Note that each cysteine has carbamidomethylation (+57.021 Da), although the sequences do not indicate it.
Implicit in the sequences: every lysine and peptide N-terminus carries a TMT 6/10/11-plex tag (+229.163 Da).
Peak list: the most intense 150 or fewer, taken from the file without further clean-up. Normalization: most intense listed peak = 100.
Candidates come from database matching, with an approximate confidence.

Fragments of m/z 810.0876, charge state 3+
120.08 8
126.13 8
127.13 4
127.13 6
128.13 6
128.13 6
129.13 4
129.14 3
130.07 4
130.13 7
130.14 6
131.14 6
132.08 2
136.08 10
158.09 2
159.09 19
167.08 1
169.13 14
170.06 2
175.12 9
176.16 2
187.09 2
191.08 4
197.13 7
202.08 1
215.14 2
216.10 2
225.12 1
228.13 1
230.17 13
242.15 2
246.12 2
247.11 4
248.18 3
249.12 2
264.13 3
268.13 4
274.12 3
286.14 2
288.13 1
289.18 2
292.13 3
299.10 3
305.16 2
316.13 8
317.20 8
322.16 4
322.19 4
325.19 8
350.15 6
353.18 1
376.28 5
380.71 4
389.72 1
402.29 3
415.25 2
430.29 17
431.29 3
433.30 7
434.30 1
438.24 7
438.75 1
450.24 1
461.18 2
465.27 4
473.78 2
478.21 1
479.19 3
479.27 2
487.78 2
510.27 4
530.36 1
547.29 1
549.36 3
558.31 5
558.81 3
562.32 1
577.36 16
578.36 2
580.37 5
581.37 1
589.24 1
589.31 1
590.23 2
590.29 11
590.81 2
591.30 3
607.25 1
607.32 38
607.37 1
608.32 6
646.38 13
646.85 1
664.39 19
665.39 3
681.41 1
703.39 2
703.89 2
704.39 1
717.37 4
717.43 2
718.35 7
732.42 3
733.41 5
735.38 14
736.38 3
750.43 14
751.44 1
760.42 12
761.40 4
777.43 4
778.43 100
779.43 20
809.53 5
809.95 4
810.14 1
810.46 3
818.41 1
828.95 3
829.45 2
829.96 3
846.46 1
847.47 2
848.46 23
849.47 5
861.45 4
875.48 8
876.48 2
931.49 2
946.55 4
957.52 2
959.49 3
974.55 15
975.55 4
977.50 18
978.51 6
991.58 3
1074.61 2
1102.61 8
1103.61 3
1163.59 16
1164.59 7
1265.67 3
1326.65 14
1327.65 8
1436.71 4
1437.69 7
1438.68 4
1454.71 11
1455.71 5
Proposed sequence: SLFSNPVQYWEIQPSTFR, confident, 99%
Calculated monoisotopic mass: 2427.2426 Da
Bond coverage: 16 of 17
Source protein: Decorin (DCN, P07585)
Taxon: Homo sapiens
Observed mass: 2427.241 Da
Cleavage: one end was not made by the enzyme
Residues whose order the peaks leave open: S15-T16
Explained peaks:
imm. F: 120.08
reporter ion: 126.13
reporter ion: 127.13
reporter ion: 127.13
reporter ion: 128.13
reporter ion: 128.13
reporter ion: 129.13
reporter ion: 129.14
reporter ion: 130.13
reporter ion: 130.14
reporter ion: 131.14
imm. Y: 136.08
y1-NH3: 158.09
imm. W: 159.09
int(PV-CO): 169.13
y1: 175.12
int(PV): 197.13
int(SN): 202.08
int(VQ): 228.13
intact tag: 230.17
int(IQ): 242.15
int(TF): 249.12
int(QY-CO): 264.13
int(PST-H2O): 268.13
int(PST): 286.14
int(WE-CO): 288.13
int(QY): 292.13
y2-NH3: 305.16
int(WE): 316.13
b1: 317.20
int(YW-CO): 322.16
y2: 322.19
int(PVQ): 325.19
int(YW): 350.15
a2: 402.29
b2: 430.29
b2 isotope: 431.29
int(YWE-H2O): 461.18
int(QYW): 478.21
int(YWE): 479.19
y4: 510.27
a3: 549.36
b3: 577.36
b3 isotope: 578.36
y5-H2O: 589.31
y5-NH3: 590.29
y5-NH3 isotope: 591.30
int(QYWE): 607.25
y5: 607.32
y5 isotope: 608.32
b4-H2O: 646.38
b4: 664.39
b4 isotope: 665.39
y6-H2O: 717.37
y6-NH3: 718.35
y6: 735.38
y6 isotope: 736.38
a5: 750.43
a5 isotope: 751.44
b5-H2O: 760.42
b5-NH3: 761.40
b5: 778.43
b5 isotope: 779.43
y7: 848.46
y7 isotope: 849.47
b6: 875.48
b6 isotope: 876.48
a7: 946.55
b7-NH3: 957.52
y8-H2O: 959.49
b7: 974.55
b7 isotope: 975.55
y8: 977.50
y8 isotope: 978.51
a8: 1074.61
b8: 1102.61
b8 isotope: 1103.61
y9: 1163.59
y9 isotope: 1164.59
b9: 1265.67
y10: 1326.65
y10 isotope: 1327.65
y11-H2O: 1436.71
y11-NH3: 1437.69
y11: 1454.71
y11 isotope: 1455.71

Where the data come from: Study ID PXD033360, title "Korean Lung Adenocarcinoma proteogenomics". Derived from Homo sapiens. The sample: material: lung tissue; clinical group: never-smoker lung adenocarcinoma without EGFR or ALK alteration; extract: tryptic peptides, high-pH reversed-phase fraction, global proteome; fraction: 21. Proteins were subjected to digestion with trypsin. Instrument: Q Exactive (fragmentation by HCD).